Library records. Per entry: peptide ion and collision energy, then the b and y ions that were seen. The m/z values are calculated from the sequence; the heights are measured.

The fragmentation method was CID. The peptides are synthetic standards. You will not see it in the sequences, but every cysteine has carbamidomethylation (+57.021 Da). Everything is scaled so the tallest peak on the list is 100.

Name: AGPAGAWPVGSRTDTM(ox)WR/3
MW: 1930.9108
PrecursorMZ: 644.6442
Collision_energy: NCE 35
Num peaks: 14
226.119 2 b3
297.156 6 b4
354.177 6 b5
425.214 14 b6
609.281 2 y4
611.294 10 b7
612.793 4 y10(2+)
661.320 42 y11(2+)
662.326 8 b14(2+)
754.359 66 y12(2+)
789.878 34 y13(2+)
818.388 100 y14(2+)
853.907 16 y15(2+)
902.433 6 y16(2+)

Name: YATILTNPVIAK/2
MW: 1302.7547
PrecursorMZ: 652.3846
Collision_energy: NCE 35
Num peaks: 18
218.150 5 y2
235.108 5 b2
331.234 5 y3
336.155 11 b3
449.239 11 b4
527.355 21 y5
535.334 25 y10(2+)
562.324 27 b5
641.398 32 y6
663.371 4 b6
742.446 100 y7
777.414 5 b7
855.530 93 y8
968.614 21 y9
973.535 5 b9
1069.662 23 y10
1086.619 12 b10
1157.656 4 b11

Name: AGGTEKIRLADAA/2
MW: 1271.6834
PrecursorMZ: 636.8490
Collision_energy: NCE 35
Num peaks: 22
287.135 2 b4
407.233 6 b8(2+)
416.178 4 b5
429.264 2 y8(2+)
460.240 1 y5
463.775 3 b9(2+)
493.785 2 y9(2+)
499.293 15 b10(2+)
544.273 4 b6
556.807 100 b11(2+)
572.820 11 y11(2+)
592.325 26 b12(2+)
601.330 21 y12(2+)
616.341 20 y6
657.357 6 b7
729.425 20 y7
813.458 6 b8
857.520 13 y8
926.542 4 b9
986.563 7 y9
997.579 5 b10
1112.606 1 b11

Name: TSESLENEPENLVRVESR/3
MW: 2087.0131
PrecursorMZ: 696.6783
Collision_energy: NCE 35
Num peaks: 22
262.151 1 y2
318.130 3 b3
373.219 2 y6(2+)
405.162 3 b4
429.761 2 y7(2+)
486.783 4 y8(2+)
490.262 3 y4
518.246 7 b5
551.304 2 y9(2+)
599.831 30 y10(2+)
646.363 2 y5
647.288 6 b6
664.352 28 y11(2+)
745.432 1 y6
761.331 4 b7
785.895 100 y13(2+)
842.437 31 y14(2+)
885.953 74 y15(2+)
890.374 5 b8
913.942 3 b16(2+)
950.474 60 y16(2+)
993.990 4 y17(2+)

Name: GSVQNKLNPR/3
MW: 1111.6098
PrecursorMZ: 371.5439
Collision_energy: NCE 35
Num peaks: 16
145.061 6 b2
175.119 1 y1
244.129 3 b3
250.153 2 y4(2+)
272.172 14 y2
307.666 2 b6(2+)
314.200 3 y5(2+)
364.208 7 b7(2+)
386.215 24 y3
421.230 5 b8(2+)
435.251 100 y7(2+)
469.756 1 b9(2+)
484.785 95 y8(2+)
499.299 11 y4
528.301 1 y9(2+)
614.326 1 b6